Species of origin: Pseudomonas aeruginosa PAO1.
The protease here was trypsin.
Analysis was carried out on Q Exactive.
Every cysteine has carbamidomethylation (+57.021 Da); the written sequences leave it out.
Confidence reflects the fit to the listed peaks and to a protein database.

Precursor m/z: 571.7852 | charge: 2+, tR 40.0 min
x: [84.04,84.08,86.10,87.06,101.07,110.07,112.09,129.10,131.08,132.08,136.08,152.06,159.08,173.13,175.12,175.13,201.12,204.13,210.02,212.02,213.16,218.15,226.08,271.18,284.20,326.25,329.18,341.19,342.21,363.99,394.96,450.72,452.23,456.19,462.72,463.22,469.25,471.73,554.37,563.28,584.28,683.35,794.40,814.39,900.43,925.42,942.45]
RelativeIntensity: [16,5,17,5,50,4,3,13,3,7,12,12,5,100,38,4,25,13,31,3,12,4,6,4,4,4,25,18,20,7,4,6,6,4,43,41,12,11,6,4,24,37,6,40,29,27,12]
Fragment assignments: 204.13 = y2; 341.19 = y3; 469.25 = y4; 584.28 = y5; 683.35 = y6; 814.39 = y7; 942.45 = y8; 471.73 = y8++; 201.12 = b2; 329.18 = b3; 129.10 = y1-H2O; 452.23 = y4-NH3; 925.42 = y8-NH3; 462.72 = y8-H2O++; 463.22 = y8-NH3++; 173.13 = a2; 84.04 = Q-NH3 immonium; 84.08 = K-NH3 immonium; 86.10 = L/I immonium; 101.07 = Q immonium; 110.07 = H immonium
Proposed peptides: {"SLQMVDQHGK": "99%"}
Modifications: none; Chemical formula: C47H79N15O16S; Precursor mass error: +0.7 ppm; Matched intensity: 69%; Species: Pseudomonas aeruginosa; Neutral mass: 1141.556 Da